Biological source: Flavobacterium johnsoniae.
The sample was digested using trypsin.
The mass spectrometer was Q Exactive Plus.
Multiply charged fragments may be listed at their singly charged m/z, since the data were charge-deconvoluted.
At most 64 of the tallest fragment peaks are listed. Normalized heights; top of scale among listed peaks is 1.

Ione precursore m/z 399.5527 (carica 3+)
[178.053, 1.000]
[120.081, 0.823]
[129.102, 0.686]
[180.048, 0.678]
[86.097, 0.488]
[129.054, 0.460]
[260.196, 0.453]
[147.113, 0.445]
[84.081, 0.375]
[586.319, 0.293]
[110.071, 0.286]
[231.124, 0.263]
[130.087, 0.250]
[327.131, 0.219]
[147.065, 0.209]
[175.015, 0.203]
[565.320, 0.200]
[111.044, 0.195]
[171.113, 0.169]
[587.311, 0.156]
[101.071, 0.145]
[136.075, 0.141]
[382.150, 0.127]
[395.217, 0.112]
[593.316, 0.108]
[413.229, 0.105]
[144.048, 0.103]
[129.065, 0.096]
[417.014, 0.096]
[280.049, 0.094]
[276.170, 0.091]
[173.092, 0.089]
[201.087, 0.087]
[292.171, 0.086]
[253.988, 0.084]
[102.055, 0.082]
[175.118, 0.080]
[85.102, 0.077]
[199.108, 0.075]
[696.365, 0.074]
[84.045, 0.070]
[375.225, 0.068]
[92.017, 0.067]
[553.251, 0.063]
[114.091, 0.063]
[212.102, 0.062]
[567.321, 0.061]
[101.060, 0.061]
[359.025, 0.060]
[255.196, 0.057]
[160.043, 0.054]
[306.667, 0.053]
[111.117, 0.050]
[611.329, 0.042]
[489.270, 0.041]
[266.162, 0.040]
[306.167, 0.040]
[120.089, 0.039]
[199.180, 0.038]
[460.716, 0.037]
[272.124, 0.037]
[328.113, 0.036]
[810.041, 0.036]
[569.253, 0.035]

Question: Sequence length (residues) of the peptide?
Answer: 10 residues long.

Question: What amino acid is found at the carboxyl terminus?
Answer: It is lysine (K).

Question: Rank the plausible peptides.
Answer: FKHPTPNDIK (prob. 0.99)

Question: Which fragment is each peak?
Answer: imm. F (120.081); y1-H2O (129.102); imm. L/I (86.097); y2 (260.196); y1 (147.113); imm. K-NH3 (84.081); y5 (586.319); imm. H (110.071); y1-NH3 (130.087); int(PND) (327.131); b3-H2O (395.217); b5-H2O (593.316); b3 (413.229); b2 (276.170); y3 (375.225); b5 (611.329); y4 (489.270); b5++ (306.167); b8-NH3++ (460.716)

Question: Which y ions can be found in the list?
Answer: y1, y2, y3, y4 and y5.